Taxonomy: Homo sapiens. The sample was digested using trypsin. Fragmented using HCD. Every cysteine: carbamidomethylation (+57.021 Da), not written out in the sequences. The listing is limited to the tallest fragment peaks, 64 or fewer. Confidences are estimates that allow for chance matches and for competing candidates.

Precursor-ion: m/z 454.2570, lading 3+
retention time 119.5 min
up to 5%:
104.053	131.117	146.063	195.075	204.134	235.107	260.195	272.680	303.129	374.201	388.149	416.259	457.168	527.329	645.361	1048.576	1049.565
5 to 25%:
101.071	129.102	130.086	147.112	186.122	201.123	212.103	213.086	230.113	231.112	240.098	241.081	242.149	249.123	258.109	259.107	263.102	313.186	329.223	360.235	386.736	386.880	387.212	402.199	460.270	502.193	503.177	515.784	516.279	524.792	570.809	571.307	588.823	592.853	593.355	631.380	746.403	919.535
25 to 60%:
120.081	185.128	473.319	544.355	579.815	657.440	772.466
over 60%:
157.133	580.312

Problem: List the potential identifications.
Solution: {"ALQEFDLALRGK": "firm, 99%"}

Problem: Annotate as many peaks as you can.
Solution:
ion	m/z
a2	157.13
y10-NH3++	580.31
y5	544.36
y10-H2O++	579.82
y6	657.44
y7	772.47
F immonium	120.08
y4	473.32
b2	185.13
y8	919.54
y6++	329.22
y9-H2O++	515.78
y8++	460.27
Q immonium	101.07
int(FD)	263.10
y9++	524.79
y9-NH3++	516.28
y1-H2O	129.10
int(QE-H2O)	240.10
int(QE)	258.11
y10++	588.82
y1	147.11
y3	360.24
b10-NH3++ 13C	571.31
int(QE-CO)	230.11
y7++	386.74
b10-NH3++	570.81
b3	313.19
int(LQ)	242.15
y1-NH3	130.09
y2-H2O	186.12
y2	204.13
y9	1048.58
y11++	645.36
y5-NH3	527.33
y5++	272.68
int(FD-CO)	235.11

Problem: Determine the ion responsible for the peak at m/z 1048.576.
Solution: The ion y9 gives the peak at m/z 1048.576; it corresponds to the last 9 residues (EFDLALRGK), charge 1+.

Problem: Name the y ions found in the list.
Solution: y1, y2, y3, y4, y5, y6, y7, y8, y9, y10 and y11.

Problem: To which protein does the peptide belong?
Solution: Probable ATP-dependent RNA helicase DDX27 (DDX27, Q96GQ7), residues 636 to 647.

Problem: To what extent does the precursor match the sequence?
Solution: theoretical_mz=454.2576; error=-1.4 ppm.